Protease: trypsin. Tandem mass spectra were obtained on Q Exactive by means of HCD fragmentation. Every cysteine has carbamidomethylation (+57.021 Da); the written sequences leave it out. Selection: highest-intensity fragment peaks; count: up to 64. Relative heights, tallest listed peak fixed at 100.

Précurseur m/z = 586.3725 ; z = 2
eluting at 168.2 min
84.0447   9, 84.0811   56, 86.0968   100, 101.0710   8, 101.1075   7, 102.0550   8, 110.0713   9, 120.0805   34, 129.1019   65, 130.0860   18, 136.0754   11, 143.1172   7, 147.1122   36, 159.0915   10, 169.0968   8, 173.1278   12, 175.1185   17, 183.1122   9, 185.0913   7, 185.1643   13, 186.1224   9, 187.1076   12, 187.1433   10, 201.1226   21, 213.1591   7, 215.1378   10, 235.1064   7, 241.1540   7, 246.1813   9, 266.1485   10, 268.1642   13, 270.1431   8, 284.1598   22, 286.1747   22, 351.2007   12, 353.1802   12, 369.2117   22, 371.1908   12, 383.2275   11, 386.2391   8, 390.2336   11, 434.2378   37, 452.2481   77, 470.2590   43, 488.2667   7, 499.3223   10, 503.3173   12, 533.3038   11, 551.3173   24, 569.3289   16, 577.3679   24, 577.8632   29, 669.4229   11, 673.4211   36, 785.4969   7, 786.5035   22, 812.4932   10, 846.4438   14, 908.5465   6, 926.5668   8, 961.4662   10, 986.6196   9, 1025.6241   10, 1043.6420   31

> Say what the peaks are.
147.1122 -> y1 +K, 246.1813 -> y2 +V, 390.2336 -> y4 +GS, 503.3173 -> y5 +I, 673.4211 -> y7 +GI, 786.5035 -> y8 +L, 986.6196 -> y10 +SL, 1043.6420 -> y11 +G, 186.1224 -> b2 +KG, 386.2391 -> b4 +SL, 499.3223 -> b5 +L, 669.4229 -> b7 +GI, 926.5668 -> b10 +IGS, 1025.6241 -> b11 +V, 129.1019 -> y1-18, 130.0860 -> y1-17, 169.0968 -> b2-17, 369.2117 -> b4-17, 908.5465 -> b10-18, 101.1075 -> a1, 577.3679 -> p-18(2+), 577.8632 -> p-17(2+), 84.0811 -> imm. K-17, 86.0968 -> imm. L/I

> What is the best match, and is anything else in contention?
KGSLLGIIGSVK (almost certain)

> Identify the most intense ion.
For m/z 86.0968, the assignment is imm. L/I: the immonium ion of leucine or isoleucine.

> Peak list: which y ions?
y1, y2, y4, y5, y7, y8, y10 and y11.

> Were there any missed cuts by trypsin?
The enzyme failed to cut after K1, giving a count of 1.